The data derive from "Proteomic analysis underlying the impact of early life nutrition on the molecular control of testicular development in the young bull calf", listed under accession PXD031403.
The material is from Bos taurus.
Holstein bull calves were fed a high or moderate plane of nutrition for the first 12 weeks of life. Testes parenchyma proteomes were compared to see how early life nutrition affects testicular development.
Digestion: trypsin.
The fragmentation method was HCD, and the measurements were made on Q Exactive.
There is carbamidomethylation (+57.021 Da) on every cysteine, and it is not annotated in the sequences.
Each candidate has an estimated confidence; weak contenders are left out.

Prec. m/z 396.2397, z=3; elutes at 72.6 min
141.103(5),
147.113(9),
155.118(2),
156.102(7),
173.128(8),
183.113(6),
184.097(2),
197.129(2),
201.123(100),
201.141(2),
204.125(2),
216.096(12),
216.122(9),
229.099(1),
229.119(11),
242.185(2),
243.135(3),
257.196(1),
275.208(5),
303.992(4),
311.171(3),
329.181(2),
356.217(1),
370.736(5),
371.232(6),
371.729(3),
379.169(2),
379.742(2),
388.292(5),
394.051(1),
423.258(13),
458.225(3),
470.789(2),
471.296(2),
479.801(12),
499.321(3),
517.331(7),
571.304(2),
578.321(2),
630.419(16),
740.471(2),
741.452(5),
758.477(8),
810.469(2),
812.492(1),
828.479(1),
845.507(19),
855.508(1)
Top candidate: DILSQLEIKK
Certainty: 0.99
Also possible: none
Formula: C53H95N13O17
Bond coverage: 8 of 9
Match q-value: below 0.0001
Source protein: Serpin A3-8 (SERPINA3-8, A6QPQ2)
Taxon: Bos taurus
Identified fragments:
141.103(5) [?],
147.113(9) [y1],
155.118(2) [?],
156.102(7) [?],
173.128(8) [?],
183.113(6) [?],
184.097(2) [?],
197.129(2) [?],
201.123(100) [a2],
201.141(2) [?],
204.125(2) [?],
216.096(12) [internal-SQ],
216.122(9) [?],
229.099(1) [?],
229.119(11) [b2],
242.185(2) [internal-IK],
243.135(3) [internal-LE],
257.196(1) [y2-H2O],
275.208(5) [y2],
303.992(4) [?],
311.171(3) [internal-LSQ-H2O],
329.181(2) [internal-LSQ],
356.217(1) [internal-LEI],
370.736(5) [y6-H2O^2],
371.232(6) [y6-NH3^2],
371.729(3) [?],
379.169(2) [?],
379.742(2) [y6^2],
388.292(5) [y3],
394.051(1) [?],
423.258(13) [y7^2],
458.225(3) [internal-SQLE],
470.789(2) [?],
471.296(2) [?],
479.801(12) [y8^2],
499.321(3) [y4-H2O],
517.331(7) [y4],
571.304(2) [?],
578.321(2) [?],
630.419(16) [y5],
740.471(2) [y6-H2O],
741.452(5) [y6-NH3],
758.477(8) [y6],
810.469(2) [?],
812.492(1) [?],
828.479(1) [y7-NH3],
845.507(19) [y7],
855.508(1) [?]